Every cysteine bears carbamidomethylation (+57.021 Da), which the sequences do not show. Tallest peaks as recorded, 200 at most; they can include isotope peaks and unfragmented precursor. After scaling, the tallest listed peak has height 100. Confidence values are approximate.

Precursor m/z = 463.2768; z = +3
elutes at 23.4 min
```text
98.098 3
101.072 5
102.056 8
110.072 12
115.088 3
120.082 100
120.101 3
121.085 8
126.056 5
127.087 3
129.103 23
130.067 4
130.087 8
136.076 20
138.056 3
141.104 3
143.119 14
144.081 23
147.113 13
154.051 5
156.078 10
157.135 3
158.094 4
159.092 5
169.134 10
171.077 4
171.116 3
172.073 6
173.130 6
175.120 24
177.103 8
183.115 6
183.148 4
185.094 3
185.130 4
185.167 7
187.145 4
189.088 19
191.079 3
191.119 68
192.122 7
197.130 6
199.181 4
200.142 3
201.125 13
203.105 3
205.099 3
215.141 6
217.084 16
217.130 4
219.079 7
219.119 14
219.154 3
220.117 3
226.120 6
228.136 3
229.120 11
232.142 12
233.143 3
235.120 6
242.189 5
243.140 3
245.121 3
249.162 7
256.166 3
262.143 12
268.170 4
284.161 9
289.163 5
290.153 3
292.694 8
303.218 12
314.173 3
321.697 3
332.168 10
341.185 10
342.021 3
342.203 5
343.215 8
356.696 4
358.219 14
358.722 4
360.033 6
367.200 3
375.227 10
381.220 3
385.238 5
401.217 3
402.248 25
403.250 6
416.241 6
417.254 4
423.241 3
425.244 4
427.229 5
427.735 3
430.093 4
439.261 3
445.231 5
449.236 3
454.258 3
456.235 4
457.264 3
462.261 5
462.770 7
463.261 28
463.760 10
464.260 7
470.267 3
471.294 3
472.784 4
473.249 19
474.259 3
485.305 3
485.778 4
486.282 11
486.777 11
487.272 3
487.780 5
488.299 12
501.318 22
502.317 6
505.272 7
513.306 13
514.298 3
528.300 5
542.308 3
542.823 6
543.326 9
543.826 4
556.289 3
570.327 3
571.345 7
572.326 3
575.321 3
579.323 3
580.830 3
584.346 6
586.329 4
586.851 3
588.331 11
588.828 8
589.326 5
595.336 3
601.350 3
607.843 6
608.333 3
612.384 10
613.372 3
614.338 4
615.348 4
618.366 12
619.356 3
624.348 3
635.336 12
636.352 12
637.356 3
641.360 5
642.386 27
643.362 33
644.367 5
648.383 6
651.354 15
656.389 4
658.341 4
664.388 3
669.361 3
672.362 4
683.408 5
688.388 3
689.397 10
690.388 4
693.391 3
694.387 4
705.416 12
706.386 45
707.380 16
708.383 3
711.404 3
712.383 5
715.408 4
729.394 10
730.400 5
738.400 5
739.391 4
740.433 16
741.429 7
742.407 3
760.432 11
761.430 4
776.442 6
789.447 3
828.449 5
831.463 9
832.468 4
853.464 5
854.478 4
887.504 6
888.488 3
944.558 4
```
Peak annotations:
175.120	y1+ +R
289.163	y2+ +N
402.248	y3+ +L
501.318	y4+ +V
648.383	y5+ +F
705.416	y6+ +G
776.442	y7+ +A
228.136	b2+ +VQ
513.306	b4+ +K[+28.0313]E
683.408	b6+ +VA
740.433	b7+ +G
887.504	b8+ +F
158.094	y1-NH3+
688.388	y6-NH3+
572.326	y10-NH3++
200.142	a2+
417.254	int(GFVL)
101.072	immonium Q
102.056	immonium E
120.082	immonium F
121.085	immonium F iso1
403.250	y3+ iso1
502.317	y4+ iso1
Leading candidate: VQK[+28.0313]EVAGFVLNR (prob. 85%)
Mods: dimethylation on K3 | Chemical formula: C63H106N18O17 | Mass error: +7.4 ppm | Bond coverage: 9 of 11 | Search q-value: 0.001 | Protein: Lambda-crystallin homolog (CRYL1, Q9Y2S2) | Taxon: Homo sapiens | Precursor neutral mass: 1386.809 Da | Stretches of unproven order: V1-Q2, K3-E4

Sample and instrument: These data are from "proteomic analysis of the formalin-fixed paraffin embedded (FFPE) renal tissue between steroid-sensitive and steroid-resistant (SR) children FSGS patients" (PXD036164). Taxonomy: Homo sapiens. Sample conditions: material: kidney biopsy, formalin-fixed paraffin-embedded; clinical group: focal segmental glomerulosclerosis (children). Protease used: trypsin. For these measurements the instrument was Q Exactive HF and fragmentation was done by HCD.